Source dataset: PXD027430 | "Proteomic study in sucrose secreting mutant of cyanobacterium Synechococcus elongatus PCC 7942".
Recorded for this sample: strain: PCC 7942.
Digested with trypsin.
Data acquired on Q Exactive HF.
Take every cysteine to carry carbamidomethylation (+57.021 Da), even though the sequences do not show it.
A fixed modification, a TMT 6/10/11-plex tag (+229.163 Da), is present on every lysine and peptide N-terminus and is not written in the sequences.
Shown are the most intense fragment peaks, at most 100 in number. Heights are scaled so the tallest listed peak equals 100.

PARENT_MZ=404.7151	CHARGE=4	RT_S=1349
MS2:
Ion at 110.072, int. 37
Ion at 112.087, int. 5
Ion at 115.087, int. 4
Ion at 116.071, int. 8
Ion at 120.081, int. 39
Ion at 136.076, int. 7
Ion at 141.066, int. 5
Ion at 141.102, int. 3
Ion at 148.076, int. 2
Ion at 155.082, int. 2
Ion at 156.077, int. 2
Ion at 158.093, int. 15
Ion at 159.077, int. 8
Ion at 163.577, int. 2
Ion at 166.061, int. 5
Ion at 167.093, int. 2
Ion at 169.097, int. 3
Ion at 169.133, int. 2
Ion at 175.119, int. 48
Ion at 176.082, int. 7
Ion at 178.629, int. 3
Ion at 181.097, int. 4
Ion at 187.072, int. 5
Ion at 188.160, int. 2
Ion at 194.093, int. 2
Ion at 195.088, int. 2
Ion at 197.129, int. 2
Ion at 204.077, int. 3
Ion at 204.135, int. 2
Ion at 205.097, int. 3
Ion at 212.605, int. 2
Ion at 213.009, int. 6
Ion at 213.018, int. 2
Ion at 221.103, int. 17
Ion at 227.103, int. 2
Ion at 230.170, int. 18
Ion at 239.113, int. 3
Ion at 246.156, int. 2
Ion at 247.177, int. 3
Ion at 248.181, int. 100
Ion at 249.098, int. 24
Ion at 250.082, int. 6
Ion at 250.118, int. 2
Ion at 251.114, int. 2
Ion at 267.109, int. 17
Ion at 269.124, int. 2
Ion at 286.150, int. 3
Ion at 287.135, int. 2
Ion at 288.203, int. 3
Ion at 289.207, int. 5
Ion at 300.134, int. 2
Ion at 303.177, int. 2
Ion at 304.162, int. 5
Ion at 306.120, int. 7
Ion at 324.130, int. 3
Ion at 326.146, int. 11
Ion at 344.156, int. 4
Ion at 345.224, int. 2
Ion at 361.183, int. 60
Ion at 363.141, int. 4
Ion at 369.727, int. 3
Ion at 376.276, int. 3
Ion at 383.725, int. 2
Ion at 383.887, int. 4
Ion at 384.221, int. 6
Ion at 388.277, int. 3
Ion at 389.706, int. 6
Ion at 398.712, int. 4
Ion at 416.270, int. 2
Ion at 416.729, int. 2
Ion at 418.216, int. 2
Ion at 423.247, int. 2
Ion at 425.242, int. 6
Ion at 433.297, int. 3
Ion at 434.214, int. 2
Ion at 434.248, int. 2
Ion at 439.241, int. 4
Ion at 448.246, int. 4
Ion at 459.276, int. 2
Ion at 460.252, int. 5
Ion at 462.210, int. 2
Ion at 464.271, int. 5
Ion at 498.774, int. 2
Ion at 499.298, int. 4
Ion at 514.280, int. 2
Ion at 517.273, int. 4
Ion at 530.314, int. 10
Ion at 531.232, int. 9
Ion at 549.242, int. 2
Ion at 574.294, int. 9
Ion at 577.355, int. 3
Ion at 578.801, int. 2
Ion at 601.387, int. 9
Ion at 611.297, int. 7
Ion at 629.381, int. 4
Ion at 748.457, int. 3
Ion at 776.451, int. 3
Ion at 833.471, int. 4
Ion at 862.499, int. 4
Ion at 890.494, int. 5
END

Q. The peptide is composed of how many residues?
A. 14 amino acid residues.

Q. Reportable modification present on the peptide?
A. No, none to report.

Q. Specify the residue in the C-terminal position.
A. Arginine, R.

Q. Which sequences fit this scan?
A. EHGGVSVFGGVGER (confidence 0.99)

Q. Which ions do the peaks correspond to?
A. 110.072 = Imm-H, 112.087 = Imm-R-NH3, 120.081 = Imm-F, 158.093 = y1-NH3, 175.119 = y1, 181.097 = y3²⁺, 230.170 = whole tag, 286.150 = y2-H2O, 287.135 = y2-NH3, 304.162 = y2, 344.156 = y3-NH3, 361.183 = y3, 389.706 = b6-H2O²⁺, 398.712 = b6²⁺, 439.241 = b7-H2O²⁺, 448.246 = b7²⁺, 460.252 = y4, 517.273 = y5, 574.294 = y6, 578.801 = b10²⁺

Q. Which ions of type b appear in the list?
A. b6, b7 and b10.